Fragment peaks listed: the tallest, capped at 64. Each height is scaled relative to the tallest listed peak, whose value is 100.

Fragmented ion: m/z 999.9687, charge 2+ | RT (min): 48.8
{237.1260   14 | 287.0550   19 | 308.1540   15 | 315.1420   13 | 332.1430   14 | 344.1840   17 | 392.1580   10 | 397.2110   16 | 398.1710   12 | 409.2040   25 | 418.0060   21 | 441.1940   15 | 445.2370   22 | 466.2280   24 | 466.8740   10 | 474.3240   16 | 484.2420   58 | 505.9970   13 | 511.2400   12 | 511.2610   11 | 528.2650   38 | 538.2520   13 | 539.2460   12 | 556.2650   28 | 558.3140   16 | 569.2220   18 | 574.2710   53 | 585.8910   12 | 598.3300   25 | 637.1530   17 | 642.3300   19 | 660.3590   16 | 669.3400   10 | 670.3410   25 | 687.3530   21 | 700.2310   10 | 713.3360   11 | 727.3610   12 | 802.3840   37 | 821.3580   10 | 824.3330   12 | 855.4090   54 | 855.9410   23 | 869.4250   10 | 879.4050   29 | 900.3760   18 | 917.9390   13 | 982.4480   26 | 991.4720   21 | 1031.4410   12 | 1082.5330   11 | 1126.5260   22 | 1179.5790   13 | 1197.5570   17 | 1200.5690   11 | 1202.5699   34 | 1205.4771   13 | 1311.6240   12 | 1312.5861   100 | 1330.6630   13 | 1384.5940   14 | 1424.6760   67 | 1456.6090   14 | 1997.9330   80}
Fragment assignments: internal TTE 332.1430, b3 344.1840, y3 397.2110, b4 445.2370, y4-H2O 466.2280, y4 484.2420, b5-H2O 556.2650, b5 574.2710, b6-H2O 669.3400, b6 687.3530, y12 2+ 713.3360, b7 802.3840, y7 855.4090, b8-NH3 900.3760, parent-NH3 2+ 991.4720, b9 1031.4410, y9 1082.5330, b10-H2O 1126.5260, y10 1197.5570, y11 1312.5861, b12-H2O 1384.5940
Peptide call: ELTTEIDN[+0.9840]NIEQ[+0.9840]ISSYK
Match probability: 98%
Other candidates: none found
Molecular formula: C85H135N19O36
From protein: Keratin, type I cytoskeletal 10 (KRT10, P13645)
Location: 346-362
Organism: Homo sapiens

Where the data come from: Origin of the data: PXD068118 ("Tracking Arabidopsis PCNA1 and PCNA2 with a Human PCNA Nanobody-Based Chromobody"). Sample: Arabidopsis thaliana. The sample: material: flower buds; genotype: pPCNA1-PCNA1-TagRFP expressing; treatment: pull-down with RFP-Trap; extract: formaldehyde cross-linked RFP-Trap immunoprecipitate. Enzyme used for proteolysis: trypsin. What were the spectra measured on? timsTOF Pro 2.